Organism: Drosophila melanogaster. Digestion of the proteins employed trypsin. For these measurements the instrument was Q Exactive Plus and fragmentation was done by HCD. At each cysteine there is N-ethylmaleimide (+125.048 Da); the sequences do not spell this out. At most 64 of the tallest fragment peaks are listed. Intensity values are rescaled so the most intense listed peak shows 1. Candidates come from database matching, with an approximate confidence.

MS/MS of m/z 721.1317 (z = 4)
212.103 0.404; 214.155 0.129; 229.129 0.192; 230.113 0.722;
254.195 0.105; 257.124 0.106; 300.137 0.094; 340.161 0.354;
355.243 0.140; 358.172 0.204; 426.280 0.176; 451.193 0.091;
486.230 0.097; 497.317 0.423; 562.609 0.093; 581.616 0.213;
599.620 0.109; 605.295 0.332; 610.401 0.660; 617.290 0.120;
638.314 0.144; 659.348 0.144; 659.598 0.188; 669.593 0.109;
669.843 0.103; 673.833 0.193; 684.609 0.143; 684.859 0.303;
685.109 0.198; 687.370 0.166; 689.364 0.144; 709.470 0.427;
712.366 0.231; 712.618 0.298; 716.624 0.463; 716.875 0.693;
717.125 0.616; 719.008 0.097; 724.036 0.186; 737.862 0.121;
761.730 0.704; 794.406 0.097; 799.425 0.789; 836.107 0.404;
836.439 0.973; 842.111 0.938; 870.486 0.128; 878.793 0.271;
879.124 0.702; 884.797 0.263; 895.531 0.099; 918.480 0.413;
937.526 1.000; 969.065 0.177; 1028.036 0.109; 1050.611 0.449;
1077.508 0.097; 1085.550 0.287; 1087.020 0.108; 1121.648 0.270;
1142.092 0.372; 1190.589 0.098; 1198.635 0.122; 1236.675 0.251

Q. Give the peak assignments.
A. 254.195: y2 +VK(+8.01), 355.243: y3 +T, 426.280: y4 +A, 497.317: y5 +A, 610.401: y6 +L, 709.470: y7 +V, 937.526: y8 +C, 1050.611: y9 +L, 1121.648: y10 +A, 1236.675: y11 +D, 687.370: y12(2+) +H, 870.486: y15(2+) +R(+10.01)SL, 1028.036: y18(2+) +EAD, 1085.550: y19(2+) +D, 724.036: y19(3+), 1142.092: y20(2+) +L, 761.730: y20(3+), 1198.635: y21(2+) +I, 799.425: y21(3+), 842.111: y22(3+) +Q, 884.797: y23(3+) +Q, 918.480: y24(3+) +T, 230.113: b3 +GAT, 358.172: b4 +Q, 486.230: b5 +Q, 1087.020: b19(2+), 212.103: b3-18, 340.161: b4-18, 716.624: parent-18(4+), 716.875: parent-17(4+), 229.129: int QQ-28, 257.124: int QQ, 717.125: parent-17(4+)+i

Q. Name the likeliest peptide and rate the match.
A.
1. GATQQILDEADR(+10.01)SLHDALCVLAATVK(+8.01) - confident

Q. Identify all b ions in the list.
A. b3, b4, b5 and b19.

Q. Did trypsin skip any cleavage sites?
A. No.